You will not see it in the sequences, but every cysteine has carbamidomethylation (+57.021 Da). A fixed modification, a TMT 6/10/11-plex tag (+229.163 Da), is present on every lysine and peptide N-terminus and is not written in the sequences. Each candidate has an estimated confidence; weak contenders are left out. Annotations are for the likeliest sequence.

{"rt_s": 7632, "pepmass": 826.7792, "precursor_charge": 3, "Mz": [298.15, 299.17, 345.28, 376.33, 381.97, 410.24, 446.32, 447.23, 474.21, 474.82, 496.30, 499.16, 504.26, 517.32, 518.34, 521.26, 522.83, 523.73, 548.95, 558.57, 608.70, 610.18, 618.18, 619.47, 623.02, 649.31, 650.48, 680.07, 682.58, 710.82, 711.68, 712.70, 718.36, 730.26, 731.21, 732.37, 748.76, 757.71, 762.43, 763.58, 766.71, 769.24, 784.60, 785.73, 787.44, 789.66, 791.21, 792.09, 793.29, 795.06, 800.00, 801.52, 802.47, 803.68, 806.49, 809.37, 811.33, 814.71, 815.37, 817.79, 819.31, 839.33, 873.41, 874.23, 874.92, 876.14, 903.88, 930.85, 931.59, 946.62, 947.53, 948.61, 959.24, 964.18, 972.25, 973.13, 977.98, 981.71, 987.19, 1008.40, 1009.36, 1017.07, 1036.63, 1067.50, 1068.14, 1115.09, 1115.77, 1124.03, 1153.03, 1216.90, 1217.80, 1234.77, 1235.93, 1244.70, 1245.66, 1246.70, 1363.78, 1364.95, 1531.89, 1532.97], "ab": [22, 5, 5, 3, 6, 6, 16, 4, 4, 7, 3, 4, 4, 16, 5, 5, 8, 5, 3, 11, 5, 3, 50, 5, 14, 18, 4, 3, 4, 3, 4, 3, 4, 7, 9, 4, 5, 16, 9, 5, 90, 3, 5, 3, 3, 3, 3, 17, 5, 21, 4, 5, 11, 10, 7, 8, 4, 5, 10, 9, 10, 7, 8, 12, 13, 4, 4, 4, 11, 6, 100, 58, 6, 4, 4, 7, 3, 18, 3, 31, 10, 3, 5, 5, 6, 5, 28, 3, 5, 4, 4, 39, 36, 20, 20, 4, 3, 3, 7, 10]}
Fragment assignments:
* 345.28 = y3
* 446.32 = y4
* 517.32 = y5
* 802.47 = y8
* 873.41 = y9
* 1036.63 = y10
* 1234.77 = y12
* 1363.78 = y13
* 1531.89 = y15
* 766.71 = y15 2+
* 521.26 = b3
* 649.31 = b4
* 762.43 = b5
* 947.53 = b7
* 558.57 = b9 2+
* 1244.70 = b10
* 623.02 = b10 2+
* 874.92 = b15 2+
* 981.71 = b17 2+
* 1017.07 = b18 2+
* 801.52 = b6-H2O
* 1008.40 = b18-H2O 2+
* 618.18 = y12 2+ or y6
* 447.23 = y4 isotope
* 518.34 = y5 isotope
* 650.48 = b4 isotope
* 763.58 = b5 isotope
* 948.61 = b7 isotope
* 1235.93 = y12 isotope
* 1364.95 = y13 isotope
Proposed sequence: YGAQLGQPAEPTYAALTATLGR
Conf.: very high
Mods: only the fixed ones
Monoisotopic mass: 2477.3117 Da
Mass error: +1.6 ppm
Explained intensity: 57%
Bonds covered: 13 of 21
From protein: AAA ATPase midasin (PAPYR_4090, A0ABQ8UKG5)
Residues: 1859-1880
Species: Paratrimastix pyriformis
Precursor neutral mass: 2477.316 Da

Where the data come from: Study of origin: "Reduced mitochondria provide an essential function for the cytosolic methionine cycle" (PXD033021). The sample is from Paratrimastix pyriformis. The sample: material: cells; tmt channels: differential centrifugation subcellular fractions (LOPIT). The digest was prepared with trypsin. The spectra come from Orbitrap Fusion, and fragmentation was by CID. Expect fragment mass errors of up to 0.5 m/z.